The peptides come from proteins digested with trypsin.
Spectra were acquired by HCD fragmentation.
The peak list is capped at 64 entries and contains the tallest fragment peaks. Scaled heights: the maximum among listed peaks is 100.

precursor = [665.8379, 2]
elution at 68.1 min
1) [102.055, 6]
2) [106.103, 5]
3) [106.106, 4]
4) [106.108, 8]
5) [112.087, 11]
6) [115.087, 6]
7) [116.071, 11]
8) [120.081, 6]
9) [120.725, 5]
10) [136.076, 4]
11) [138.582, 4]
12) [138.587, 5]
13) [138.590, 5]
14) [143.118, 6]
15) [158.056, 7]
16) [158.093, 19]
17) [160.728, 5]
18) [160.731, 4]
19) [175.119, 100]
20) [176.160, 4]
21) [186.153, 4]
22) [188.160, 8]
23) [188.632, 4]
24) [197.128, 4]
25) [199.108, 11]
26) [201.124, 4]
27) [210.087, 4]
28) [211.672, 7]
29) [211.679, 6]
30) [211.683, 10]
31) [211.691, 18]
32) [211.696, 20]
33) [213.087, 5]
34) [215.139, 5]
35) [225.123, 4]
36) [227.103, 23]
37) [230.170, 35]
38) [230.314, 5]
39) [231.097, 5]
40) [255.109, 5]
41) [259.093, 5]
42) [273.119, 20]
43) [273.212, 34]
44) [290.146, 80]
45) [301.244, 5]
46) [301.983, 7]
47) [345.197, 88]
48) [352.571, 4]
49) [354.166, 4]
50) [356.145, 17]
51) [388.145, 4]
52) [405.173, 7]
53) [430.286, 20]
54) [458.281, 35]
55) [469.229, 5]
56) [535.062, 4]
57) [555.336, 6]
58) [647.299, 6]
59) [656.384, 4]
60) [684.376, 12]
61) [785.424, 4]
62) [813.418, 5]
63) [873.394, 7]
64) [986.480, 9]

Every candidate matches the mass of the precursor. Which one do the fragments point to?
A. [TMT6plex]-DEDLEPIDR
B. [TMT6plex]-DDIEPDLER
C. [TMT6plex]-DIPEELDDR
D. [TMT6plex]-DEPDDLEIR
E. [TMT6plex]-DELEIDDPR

Answer: C

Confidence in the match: confident, 99%
What each peak is:
immonium E 102.055
immonium R-NH3 112.087
y1-NH3 158.093
y1 175.119
int(PE-CO) 199.108
int(PE) 227.103
tag ion 230.170
int(EE-CO) 231.097
int(EE) 259.093
y2-NH3 273.119
y2 290.146
b1 345.197
int(PEE) 356.145
y3-NH3 388.145
y3 405.173
a2 430.286
b2 458.281
int(IPEE) 469.229
b3 555.336
y5 647.299
a4 656.384
b4 684.376
a5 785.424
b5 813.418
y7 873.394
y8 986.480